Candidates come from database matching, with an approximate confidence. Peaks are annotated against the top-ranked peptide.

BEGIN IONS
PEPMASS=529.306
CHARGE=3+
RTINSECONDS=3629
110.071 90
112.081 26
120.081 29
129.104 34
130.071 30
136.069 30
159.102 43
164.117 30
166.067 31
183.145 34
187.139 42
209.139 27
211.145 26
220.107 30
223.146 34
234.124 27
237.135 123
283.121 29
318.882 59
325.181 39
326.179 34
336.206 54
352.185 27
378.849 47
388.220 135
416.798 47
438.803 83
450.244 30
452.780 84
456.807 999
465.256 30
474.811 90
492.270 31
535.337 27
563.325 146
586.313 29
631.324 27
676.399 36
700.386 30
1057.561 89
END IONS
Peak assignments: 563.325 b5, 388.220 y4, 237.135 b2, 110.071 imm(H), 336.206 b3, 450.244 b4, 586.313 y6, 209.139 a2, 535.337 a5
Shortlist:
* VHVNLIPLNPTPGSK (confidence 0.90)
PTMs: none
Chemical formula: C72H120N20O20
Explained intensity: 23%
Organism: Corynebacterium glutamicum
Measured neutral mass: 1584.896 Da
Order not fixed by the main ion series: V1-H2, I6-N9, P10-T11, P12-K15

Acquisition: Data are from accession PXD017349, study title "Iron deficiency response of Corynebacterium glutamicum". Derived from Corynebacterium glutamicum ATCC 13032. Experimental condition: strain: ATCC 13032; genotype: wild type; material: cells; medium: glucose minimal medium; time: late exponential phase; treatment: regular iron; dose: 36 µM iron. Protease: trypsin. Source instrument: TripleTOF 6600.